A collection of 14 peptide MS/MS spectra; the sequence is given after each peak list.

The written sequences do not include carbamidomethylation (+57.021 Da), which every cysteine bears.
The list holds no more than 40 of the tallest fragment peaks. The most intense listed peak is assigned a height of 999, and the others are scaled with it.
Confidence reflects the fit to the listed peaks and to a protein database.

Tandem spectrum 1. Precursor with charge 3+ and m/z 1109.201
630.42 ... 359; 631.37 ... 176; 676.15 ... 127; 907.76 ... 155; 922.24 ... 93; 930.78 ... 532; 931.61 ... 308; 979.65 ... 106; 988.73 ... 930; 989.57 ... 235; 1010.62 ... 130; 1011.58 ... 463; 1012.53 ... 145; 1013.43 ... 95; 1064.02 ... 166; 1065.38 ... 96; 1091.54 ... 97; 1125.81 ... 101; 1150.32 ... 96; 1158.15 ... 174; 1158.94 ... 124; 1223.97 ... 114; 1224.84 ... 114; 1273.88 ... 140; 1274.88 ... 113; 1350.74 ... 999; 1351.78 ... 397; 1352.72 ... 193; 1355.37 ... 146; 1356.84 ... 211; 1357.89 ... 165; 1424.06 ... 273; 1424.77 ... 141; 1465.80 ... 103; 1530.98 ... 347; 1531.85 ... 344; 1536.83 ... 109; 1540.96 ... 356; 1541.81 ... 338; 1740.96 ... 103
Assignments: y9 = 1011.58 | y12 = 1350.74 | y13 = 1465.80 | y14 = 1536.83 | y23^2 = 1223.97 | y24^2 = 1273.88 | y25^2 = 1355.37 | y26^2 = 1424.06 | y28^2 = 1530.98 | b9 = 1125.81 | b17^2 = 930.78 | b18^2 = 988.73 | b21^2 = 1158.15 | b28^2 = 1540.96 | b17-H2O^2 = 922.24 | b18-H2O^2 = 979.65 | y9 iso1 = 1012.53 | y12 iso1 = 1351.78
Peptide call: HKVDHYVFVSSAGAYKADPIEPMHVEGDAR (90%)
Mods: none
Cleavages seen: 11 of 29
Measured neutral mass: 3324.581 Da

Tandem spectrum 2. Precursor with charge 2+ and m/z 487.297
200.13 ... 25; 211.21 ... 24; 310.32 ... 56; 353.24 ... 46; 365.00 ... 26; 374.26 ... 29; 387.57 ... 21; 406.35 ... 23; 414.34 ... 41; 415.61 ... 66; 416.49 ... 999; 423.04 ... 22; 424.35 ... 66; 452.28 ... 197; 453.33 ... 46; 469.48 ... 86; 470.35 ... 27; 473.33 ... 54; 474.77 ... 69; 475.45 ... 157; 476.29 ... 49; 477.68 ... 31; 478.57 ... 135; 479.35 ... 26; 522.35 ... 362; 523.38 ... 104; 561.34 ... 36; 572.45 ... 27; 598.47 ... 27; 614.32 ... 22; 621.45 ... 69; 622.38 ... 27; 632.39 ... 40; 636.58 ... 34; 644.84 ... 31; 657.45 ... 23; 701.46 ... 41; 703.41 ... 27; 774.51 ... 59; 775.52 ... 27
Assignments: y4 = 522.35 | y5 = 621.45 | y7^2 = 416.49 | b4 = 353.24 | b5 = 452.28 | p-H2O^2 = 478.57 | b5 iso1 = 453.33 | y4 iso1 = 523.38 | y5 iso1 = 622.38
Peptide call: AAPLVPIRH (90%)
Mods: none
Cleavages seen: 3 of 8
Measured neutral mass: 972.579 Da

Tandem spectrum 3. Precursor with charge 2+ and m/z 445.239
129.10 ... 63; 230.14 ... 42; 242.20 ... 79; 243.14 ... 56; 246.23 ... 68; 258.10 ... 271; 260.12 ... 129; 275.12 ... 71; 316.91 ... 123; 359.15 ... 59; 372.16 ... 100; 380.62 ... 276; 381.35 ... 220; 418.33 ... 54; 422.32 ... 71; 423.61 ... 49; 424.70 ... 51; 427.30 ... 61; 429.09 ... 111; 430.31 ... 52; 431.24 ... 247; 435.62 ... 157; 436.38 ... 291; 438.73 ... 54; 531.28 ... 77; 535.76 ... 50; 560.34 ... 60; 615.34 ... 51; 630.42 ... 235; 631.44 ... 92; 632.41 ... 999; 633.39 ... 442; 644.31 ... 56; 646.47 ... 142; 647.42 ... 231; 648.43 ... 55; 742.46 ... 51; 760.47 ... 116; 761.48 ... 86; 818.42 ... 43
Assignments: y3 = 275.12 | y4 = 422.32 | y6 = 632.41 | y6^2 = 316.91 | y7 = 761.48 | y7^2 = 381.35 | y8 = 818.42 | b3 = 258.10 | a3 = 230.14 | p-H2O^2 = 436.38 | y6 iso1 = 633.39
Peptide call: AGEPLFAGK (99%)
Mods: none
Cleavages seen: 5 of 8
Measured neutral mass: 888.463 Da

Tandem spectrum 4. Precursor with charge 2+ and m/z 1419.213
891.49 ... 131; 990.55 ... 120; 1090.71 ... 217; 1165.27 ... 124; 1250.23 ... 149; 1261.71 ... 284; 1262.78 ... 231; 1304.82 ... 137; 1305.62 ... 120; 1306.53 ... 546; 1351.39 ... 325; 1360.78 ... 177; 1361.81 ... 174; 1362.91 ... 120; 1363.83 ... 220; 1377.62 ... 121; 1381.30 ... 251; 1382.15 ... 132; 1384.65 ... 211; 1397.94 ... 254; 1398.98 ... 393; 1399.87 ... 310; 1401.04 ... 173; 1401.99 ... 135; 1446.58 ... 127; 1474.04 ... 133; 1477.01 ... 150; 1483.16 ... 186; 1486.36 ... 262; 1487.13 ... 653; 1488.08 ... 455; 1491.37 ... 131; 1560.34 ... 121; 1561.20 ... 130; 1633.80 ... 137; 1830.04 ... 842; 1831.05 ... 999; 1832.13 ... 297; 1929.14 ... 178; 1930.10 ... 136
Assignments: y9 = 1090.71 | y11 = 1261.71 | y12 = 1360.78 | y17 = 1830.04 | y18 = 1929.14 | b16 = 1633.80 | b8-H2O = 891.49 | b9-H2O = 990.55 | y11 iso1 = 1262.78 | y12 iso1 = 1361.81 | y17 iso1 = 1831.05 | y18 iso1 = 1930.10
Peptide call: TMVTVDYVVPASTLVGNPLTMWSTVR (90%)
Mods: none
Cleavages seen: 6 of 25
Measured neutral mass: 2836.411 Da

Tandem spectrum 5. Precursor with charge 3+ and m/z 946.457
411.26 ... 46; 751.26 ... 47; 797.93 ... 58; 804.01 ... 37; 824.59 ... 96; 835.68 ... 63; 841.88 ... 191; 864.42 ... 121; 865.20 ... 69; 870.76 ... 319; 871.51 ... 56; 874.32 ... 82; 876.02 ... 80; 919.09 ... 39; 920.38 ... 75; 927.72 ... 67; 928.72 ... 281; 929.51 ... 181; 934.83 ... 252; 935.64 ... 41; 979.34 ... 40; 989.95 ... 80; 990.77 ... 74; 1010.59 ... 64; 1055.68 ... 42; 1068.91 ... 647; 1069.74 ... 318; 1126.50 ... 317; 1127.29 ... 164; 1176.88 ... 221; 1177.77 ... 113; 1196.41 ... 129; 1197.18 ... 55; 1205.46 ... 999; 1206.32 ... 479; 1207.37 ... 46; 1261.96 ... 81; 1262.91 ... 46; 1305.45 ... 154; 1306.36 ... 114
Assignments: y15^2 = 824.59 | y16^2 = 874.32 | y19^2 = 1068.91 | y20^2 = 1126.50 | y21^2 = 1176.88 | y22^2 = 1205.46 | y22^3 = 804.01 | y23^2 = 1261.96 | y24^2 = 1305.45 | y24^3 = 870.76 | b4-H2O = 411.26 | y22-H2O^2 or y22-NH3^2 = 1196.41
Peptide call: EVSIGTDPYEVFGDADWALMIGAKPR (90%)
Mods: none
Cleavages seen: 8 of 25
Measured neutral mass: 2836.349 Da

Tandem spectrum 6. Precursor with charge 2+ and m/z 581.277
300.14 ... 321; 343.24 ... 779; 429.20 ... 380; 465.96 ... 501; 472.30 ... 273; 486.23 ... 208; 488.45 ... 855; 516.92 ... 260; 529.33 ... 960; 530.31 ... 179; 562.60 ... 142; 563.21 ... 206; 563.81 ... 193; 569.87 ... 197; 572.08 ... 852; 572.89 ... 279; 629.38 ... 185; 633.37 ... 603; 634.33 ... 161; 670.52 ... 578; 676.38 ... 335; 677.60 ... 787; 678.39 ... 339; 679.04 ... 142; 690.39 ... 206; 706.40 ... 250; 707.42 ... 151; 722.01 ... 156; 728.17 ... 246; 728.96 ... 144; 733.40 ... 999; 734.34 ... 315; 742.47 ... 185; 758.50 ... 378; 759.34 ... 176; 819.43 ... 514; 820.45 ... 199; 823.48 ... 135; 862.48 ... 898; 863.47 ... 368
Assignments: y3 = 343.24 | y4 = 472.30 | y5 = 529.33 | y6 = 676.38 | y7 = 733.40 | y8 = 862.48 | y9^2 = 488.45 | b3 = 300.14 | b4 = 429.20 | b5 = 486.23 | b6 = 633.37 | b7 = 690.39 | b8 = 819.43 | p-H2O^2 = 572.08 | y5 iso1 = 530.31 | b6 iso1 = 634.33 | y7 iso1 = 734.34 | b8 iso1 = 820.45 | y8 iso1 = 863.47
Peptide call: DAIEGFGEPAR (99%)
Mods: none
Cleavages seen: 7 of 10
Measured neutral mass: 1160.539 Da

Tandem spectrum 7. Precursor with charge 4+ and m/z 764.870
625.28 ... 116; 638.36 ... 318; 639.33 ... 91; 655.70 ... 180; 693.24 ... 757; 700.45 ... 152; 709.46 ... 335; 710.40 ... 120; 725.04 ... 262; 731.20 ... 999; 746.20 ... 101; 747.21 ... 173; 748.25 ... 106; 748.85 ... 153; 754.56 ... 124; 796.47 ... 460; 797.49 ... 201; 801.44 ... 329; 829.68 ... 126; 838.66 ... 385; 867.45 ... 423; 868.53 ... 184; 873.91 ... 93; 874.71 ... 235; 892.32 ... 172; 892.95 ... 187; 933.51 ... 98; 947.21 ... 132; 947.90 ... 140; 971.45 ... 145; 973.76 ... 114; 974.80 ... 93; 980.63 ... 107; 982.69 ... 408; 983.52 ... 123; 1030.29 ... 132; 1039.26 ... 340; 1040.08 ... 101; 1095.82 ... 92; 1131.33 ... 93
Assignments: y6 = 638.36 | y7 = 709.46 | y8 = 796.47 | y9 = 867.45 | y10 = 980.63 | b16^2 = 838.66 | b17^2 = 873.91 | b19^2 = 982.69 | b20^2 = 1039.26 | b21^2 = 1095.82 | b22^2 = 1131.33 | b16-H2O^2 = 829.68 | y6 iso1 = 639.33 | y7 iso1 = 710.40
Peptide call: QLPEEEAAAMAGQHLVACGLLASADSAFAK (90%)
Mods: only the fixed ones
Cleavages seen: 8 of 29
Measured neutral mass: 3055.451 Da

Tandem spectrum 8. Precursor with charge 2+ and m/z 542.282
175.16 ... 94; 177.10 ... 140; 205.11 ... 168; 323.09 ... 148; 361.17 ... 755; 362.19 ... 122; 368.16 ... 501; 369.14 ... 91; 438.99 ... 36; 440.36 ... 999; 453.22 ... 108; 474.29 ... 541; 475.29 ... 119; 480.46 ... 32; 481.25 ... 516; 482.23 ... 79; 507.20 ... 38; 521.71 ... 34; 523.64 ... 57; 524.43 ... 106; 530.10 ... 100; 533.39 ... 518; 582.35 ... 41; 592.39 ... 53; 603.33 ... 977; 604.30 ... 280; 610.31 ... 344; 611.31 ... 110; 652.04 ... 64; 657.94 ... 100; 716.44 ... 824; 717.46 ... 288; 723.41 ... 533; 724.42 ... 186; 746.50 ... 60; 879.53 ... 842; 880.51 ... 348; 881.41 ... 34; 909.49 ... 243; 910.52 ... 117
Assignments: y1 = 175.16 | y2 = 361.17 | y3 = 474.29 | y4 = 603.33 | y5 = 716.44 | y6 = 879.53 | y6^2 = 440.36 | b2 = 205.11 | b3 = 368.16 | b4 = 481.25 | b5 = 610.31 | b6 = 723.41 | b7 = 909.49 | b5-H2O = 592.39 | a2 = 177.10 | a4 = 453.22 | a5 = 582.35 | p-H2O^2 = 533.39 | y2 iso1 = 362.19 | b3 iso1 = 369.14 | y3 iso1 = 475.29 | b4 iso1 = 482.23 | y4 iso1 = 604.30 | b5 iso1 = 611.31 | y5 iso1 = 717.46 | b6 iso1 = 724.42 | y6 iso1 = 880.51 | b7 iso1 = 910.52
Peptide call: GFYLELWR (99%)
Mods: none
Cleavages seen: 6 of 7
Measured neutral mass: 1082.549 Da

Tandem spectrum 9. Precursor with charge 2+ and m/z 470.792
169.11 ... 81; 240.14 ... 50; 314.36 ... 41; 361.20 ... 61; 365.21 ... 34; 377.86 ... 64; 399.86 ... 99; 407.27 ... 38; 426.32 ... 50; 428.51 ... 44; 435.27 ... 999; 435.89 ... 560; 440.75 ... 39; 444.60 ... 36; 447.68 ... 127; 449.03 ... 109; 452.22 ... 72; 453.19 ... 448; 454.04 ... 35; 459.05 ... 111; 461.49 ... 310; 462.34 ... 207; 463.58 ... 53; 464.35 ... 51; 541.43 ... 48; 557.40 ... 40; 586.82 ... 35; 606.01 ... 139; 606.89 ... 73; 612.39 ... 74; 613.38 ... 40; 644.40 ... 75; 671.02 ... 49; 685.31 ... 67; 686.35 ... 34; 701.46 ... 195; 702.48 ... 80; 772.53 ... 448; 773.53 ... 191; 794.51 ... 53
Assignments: y5 = 557.40 | y6 = 644.40 | y7 = 701.46 | y8 = 772.53 | y9^2 = 435.27 | b2 = 169.11 | b3 = 240.14 | b9 = 794.51 | p-H2O^2 = 461.49 | y7 iso1 = 702.48 | y8 iso1 = 773.53
Peptide call: APAGSLALLK (99%)
Mods: none
Cleavages seen: 6 of 9
Measured neutral mass: 939.569 Da

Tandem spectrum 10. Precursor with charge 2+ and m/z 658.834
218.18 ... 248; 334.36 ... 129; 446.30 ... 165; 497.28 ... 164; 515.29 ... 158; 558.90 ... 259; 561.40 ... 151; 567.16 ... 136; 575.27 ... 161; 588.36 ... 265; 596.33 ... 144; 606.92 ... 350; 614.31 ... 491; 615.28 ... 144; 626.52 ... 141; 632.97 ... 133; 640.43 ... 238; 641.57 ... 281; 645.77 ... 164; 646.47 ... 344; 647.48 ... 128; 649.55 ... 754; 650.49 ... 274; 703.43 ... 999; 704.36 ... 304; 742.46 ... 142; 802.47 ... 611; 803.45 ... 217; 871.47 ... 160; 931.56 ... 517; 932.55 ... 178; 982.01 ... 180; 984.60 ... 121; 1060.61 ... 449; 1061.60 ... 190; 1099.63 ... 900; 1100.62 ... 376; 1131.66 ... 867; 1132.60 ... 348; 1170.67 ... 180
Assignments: y2 = 218.18 | y4 = 446.30 | y5 = 575.27 | y6 = 646.47 | y7 = 703.43 | y8 = 802.47 | y9 = 931.56 | y10 = 1060.61 | y11 = 1131.66 | b5 = 515.29 | b6 = 614.31 | b8 = 742.46 | b9 = 871.47 | b10 = 984.60 | b11 = 1099.63 | b12 = 1170.67 | b5-H2O = 497.28 | b6-H2O = 596.33 | p-H2O^2 = 649.55 | b6 iso1 = 615.28 | y6 iso1 = 647.48 | y7 iso1 = 704.36 | y8 iso1 = 803.45 | y9 iso1 = 932.55 | y10 iso1 = 1061.60 | b11 iso1 = 1100.62 | y11 iso1 = 1132.60
Peptide call: GKAEEVGAELDAK (99%)
Mods: none
Cleavages seen: 11 of 12
Measured neutral mass: 1315.653 Da

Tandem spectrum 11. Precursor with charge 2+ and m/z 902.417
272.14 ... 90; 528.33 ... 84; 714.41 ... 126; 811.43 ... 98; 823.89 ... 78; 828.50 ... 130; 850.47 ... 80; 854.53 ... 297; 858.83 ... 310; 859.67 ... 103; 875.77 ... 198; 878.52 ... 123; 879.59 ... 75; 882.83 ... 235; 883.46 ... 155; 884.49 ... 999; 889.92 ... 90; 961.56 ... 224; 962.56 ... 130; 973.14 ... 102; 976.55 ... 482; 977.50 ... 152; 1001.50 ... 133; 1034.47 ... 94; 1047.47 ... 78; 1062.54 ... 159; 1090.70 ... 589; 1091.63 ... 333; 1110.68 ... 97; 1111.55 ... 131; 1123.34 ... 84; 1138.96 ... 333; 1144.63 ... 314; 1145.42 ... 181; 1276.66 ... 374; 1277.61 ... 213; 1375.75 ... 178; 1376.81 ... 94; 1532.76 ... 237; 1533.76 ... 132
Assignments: y2 = 272.14 | y8 = 976.55 | y9 = 1090.70 | y10 = 1276.66 | y11 = 1375.75 | b5 = 528.33 | b6 = 714.41 | b7 = 828.50 | b13 = 1532.76 | b7-NH3 = 811.43 | y8 iso1 = 977.50 | y9 iso1 = 1091.63 | y10 iso1 = 1277.61 | y11 iso1 = 1376.81 | b13 iso1 = 1533.76
Peptide call: EAEVVWNPFDDMVPR (90%)
Mods: none
Cleavages seen: 5 of 14
Measured neutral mass: 1802.819 Da

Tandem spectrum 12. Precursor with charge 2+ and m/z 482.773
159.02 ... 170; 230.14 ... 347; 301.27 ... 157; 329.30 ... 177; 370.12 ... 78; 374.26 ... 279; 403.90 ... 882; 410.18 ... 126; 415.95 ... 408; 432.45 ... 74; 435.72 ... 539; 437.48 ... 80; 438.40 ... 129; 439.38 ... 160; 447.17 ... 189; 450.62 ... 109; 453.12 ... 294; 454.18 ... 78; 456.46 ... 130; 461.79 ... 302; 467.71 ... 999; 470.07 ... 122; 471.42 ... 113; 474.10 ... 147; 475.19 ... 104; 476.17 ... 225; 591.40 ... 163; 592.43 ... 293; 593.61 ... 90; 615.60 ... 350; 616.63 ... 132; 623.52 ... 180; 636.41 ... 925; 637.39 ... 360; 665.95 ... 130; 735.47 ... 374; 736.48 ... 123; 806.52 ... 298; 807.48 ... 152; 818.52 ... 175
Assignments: y3 = 374.26 | y5 = 636.41 | y6 = 735.47 | y7 = 806.52 | y7^2 = 403.90 | y8^2 = 439.38 | b2 = 159.02 | b3 = 230.14 | b4 = 329.30 | b5 = 476.17 | b6 = 591.40 | b8 = 818.52 | y4-H2O = 471.42 | p-H2O^2 = 474.10 | y5 iso1 = 637.39 | y6 iso1 = 736.48 | y7 iso1 = 807.48
Peptide call: SAAVFDKVK (99%)
Mods: none
Cleavages seen: 7 of 8
Measured neutral mass: 963.531 Da

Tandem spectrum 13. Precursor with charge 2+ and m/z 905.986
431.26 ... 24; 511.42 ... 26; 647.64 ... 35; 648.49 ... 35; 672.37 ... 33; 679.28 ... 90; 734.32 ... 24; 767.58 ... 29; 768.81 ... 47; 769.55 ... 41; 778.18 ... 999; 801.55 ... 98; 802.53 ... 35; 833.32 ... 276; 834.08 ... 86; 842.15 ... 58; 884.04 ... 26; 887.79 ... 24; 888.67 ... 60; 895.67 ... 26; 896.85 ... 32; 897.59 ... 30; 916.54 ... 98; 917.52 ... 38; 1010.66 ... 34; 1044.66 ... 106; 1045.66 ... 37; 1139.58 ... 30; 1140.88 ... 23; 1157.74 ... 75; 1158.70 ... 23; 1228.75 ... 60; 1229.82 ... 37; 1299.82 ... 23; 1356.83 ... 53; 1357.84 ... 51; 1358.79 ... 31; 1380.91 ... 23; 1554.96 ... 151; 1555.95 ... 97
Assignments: y4 = 431.26 | y7 = 672.37 | y8 = 801.55 | y9 = 916.54 | y10 = 1044.66 | y11 = 1157.74 | y12 = 1228.75 | y13 = 1299.82 | y14 = 1356.83 | y14^2 = 679.28 | y16 = 1554.96 | y16^2 = 778.18 | y17^2 = 842.15 | b8 = 767.58 | b9 = 895.67 | b10 = 1010.66 | b14 = 1380.91 | y17-H2O^2 = 833.32 | y8 iso1 = 802.53 | y9 iso1 = 917.52 | y10 iso1 = 1045.66 | y11 iso1 = 1158.70 | y12 iso1 = 1229.82 | y14 iso1 = 1357.84 | y16 iso1 = 1555.95
Peptide call: KQPTGAALKDEAAVNAAR (99%)
Mods: none
Cleavages seen: 11 of 17
Measured neutral mass: 1809.957 Da

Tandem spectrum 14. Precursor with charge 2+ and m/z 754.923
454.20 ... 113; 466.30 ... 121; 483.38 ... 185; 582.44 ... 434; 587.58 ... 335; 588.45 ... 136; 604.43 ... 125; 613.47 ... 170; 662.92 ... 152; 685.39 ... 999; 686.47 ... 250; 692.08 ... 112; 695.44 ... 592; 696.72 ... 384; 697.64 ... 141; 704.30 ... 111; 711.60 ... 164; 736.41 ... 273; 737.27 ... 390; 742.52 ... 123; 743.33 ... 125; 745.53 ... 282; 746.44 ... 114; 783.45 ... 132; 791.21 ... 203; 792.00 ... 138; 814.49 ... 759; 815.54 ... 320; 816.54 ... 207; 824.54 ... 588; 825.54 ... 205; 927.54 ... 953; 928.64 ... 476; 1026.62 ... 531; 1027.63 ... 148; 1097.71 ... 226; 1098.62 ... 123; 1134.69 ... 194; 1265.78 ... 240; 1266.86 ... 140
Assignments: y7 = 685.39 | y8 = 814.49 | y9 = 927.54 | y10 = 1026.62 | y11 = 1097.71 | y12^2 = 613.47 | y13^2 = 662.92 | b5 = 483.38 | b6 = 582.44 | b7 = 695.44 | b8 = 824.54 | b12 = 1134.69 | b13 = 1265.78 | y12-H2O^2 = 604.43 | b5-NH3 = 466.30 | y7 iso1 = 686.47 | y8 iso1 = 815.54 | b8 iso1 = 825.54 | y9 iso1 = 928.64 | y10 iso1 = 1027.63 | y11 iso1 = 1098.62 | b13 iso1 = 1266.86
Peptide call: ALVQAVLEPAAAMPK (99%)
Mods: none
Cleavages seen: 9 of 14
Measured neutral mass: 1507.831 Da

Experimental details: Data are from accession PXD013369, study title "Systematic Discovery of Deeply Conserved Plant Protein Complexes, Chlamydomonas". This sample is of Chlamydomonas reinhardtii origin. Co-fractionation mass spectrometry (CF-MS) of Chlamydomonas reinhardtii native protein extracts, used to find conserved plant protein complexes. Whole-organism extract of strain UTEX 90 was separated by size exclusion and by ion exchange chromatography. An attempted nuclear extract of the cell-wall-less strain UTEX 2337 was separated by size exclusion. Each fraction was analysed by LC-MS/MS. Recorded for this sample: run type: fraction series; strain: UTEX 2337 (cell wall-less); material: whole cells; extract: nuclear extract (CelLytic PN kit); method: size exclusion fractionation (BioSep-SEC-s4000), Orbitrap Fusion; fraction: 34. The digesting enzyme was trypsin. MS2 resolution: low (0.5 m/z tolerance).